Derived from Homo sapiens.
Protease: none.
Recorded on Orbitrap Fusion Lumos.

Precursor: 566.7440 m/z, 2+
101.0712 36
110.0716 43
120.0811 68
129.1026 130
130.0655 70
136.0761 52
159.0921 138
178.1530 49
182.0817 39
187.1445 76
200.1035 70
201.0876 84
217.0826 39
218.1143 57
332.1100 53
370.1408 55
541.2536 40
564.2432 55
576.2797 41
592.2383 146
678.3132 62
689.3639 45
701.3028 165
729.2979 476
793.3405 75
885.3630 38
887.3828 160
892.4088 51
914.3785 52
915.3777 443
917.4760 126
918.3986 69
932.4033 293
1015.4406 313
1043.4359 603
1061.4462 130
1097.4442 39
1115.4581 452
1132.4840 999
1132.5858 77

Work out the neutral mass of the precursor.
Applying (m/z − 1.00728) × 2 yields 1131.473 Da.

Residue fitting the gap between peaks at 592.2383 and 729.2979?
The observed gap, 137.0596, agrees with the residue mass of histidine (H), 137.0589.

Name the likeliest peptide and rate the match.
(pyro)-QEVDHHWQA
ID confidence: very strong, 99%

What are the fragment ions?
101.0712 = immonium Q; 110.0716 = immonium H; 159.0921 = immonium W; 200.1035 = y2-H2O; 201.0876 = y2-NH3; 218.1143 = y2; 541.2536 = y4; 564.2432 = a5; 592.2383 = b5; 678.3132 = y5; 701.3028 = a6; 729.2979 = b6; 793.3405 = y6; 887.3828 = a7; 892.4088 = y7; 915.3777 = b7; 1015.4406 = a8; 1043.4359 = b8; 1132.4840 = precursor
Probable second peptide in the scan: SEDLLKEHY, 2+, precursor 567.28. Ions: 182.0817 = y1; 217.0826 = b2; 332.1100 = b3; 576.2797 = y4; 689.3639 = y5; 917.4760 = y7